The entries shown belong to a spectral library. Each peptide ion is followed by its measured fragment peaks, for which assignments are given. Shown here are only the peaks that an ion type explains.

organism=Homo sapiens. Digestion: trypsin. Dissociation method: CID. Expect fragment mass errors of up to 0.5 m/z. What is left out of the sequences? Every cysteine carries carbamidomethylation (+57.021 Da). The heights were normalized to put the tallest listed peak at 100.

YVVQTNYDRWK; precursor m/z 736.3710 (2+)
235.2	9	a2
489.3	19	y3
587.3	70	y4-NH3
588.3	21	y4-NH3 isotope
604.4	18	y4
605.4	100	y9++
727.1	47	precursor-H2O++
767.5	8	y5
881.5	14	y6
982.5	26	y7
1110.6	11	y8
Match confidence: 99%

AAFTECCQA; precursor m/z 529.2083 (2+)
290.2	5	b3
378.2	10	y3
391.2	7	b4
502.2	9	b5-H2O
520.5	100	precursor-H2O++
538.2	17	y4
539.2	3	y4 isotope
667.2	8	y5
680.3	12	b6
768.2	9	y6
840.4	5	b7
Match confidence: 99%

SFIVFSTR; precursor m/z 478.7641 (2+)
207.2	41	a2
235.1	45	b2
276.2	6	y2
348.2	47	b3
361.7	14	y6++
363.3	22	y3
447.3	53	b4
448.4	12	b4 isotope
469.9	47	precursor-H2O++
510.3	78	y4
511.4	14	y4 isotope
594.4	16	b5
595.2	6	b5 isotope
609.3	100	y5
610.3	23	y5 isotope
681.4	6	b6
722.4	93	y6
723.5	20	y6 isotope
Match confidence: 99%